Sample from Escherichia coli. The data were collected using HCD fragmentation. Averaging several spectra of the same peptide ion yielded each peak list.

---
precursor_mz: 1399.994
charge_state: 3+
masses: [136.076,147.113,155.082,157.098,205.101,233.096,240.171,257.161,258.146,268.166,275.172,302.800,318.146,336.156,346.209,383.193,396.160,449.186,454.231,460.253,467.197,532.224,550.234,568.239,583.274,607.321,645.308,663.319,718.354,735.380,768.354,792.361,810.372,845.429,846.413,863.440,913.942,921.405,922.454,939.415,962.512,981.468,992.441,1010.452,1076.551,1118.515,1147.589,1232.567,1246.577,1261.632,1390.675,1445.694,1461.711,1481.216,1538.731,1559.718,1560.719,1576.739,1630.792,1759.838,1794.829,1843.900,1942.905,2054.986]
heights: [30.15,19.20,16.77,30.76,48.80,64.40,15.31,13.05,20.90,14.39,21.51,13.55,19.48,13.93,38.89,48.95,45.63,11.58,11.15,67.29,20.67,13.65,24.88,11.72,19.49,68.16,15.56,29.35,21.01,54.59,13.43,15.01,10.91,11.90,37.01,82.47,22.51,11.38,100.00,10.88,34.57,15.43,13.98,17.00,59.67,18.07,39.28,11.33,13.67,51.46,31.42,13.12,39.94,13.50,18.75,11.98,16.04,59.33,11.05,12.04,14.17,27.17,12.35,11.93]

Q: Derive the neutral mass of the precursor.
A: Computed: 4196.960 Da. Method: (m/z − 1.00728) × 3.

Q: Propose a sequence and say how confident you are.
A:
1. TMYATLEEAIDAAREEFLADNPGIDAENANVQQFNAQK (prob. 99%)

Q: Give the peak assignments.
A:
y1 147.113
y2 275.172
y3 346.209
y4 460.253
y5 607.321
y6 735.380
y7 863.440
y8 962.512
y9 1076.551
y10 1147.589
y11 1261.632
y12 1390.675
y13 1461.711
y14 1576.739
y17 1843.900
y17++ 922.454
b2 233.096
b3 396.160
b4 467.197
b7 810.372
b8 939.415
b9 1010.452
b16 1794.829
b18 2054.986
y2-H2O 257.161
y2-NH3 258.146
y6-NH3 718.354
y7-NH3 846.413
y14-NH3 1559.718
y17-NH3++ 913.942
b4-H2O 449.186
b5-H2O 550.234
b6-H2O 663.319
b7-H2O 792.361
b8-H2O 921.405
b9-H2O 992.441
b23-NH3++ 1246.577
a2 205.101
internal PG 155.082
internal PGI 268.166
internal YAT-H2O 318.146
internal YAT 336.156
internal PGID 383.193
internal PGIDA 454.231
internal PGIDAE 583.274
immonium Y 136.076
y14-NH3 M+1 1560.719

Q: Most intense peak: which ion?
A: Peak m/z 922.454 -> y17++: the last 17 residues (PGIDAENANVQQFNAQK), charge 2+.

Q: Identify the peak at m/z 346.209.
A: It is y3 at m/z 346.209: the last 3 residues (AQK), charge 1+.

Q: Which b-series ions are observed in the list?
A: b2, b3, b4, b7, b8, b9, b16 and b18.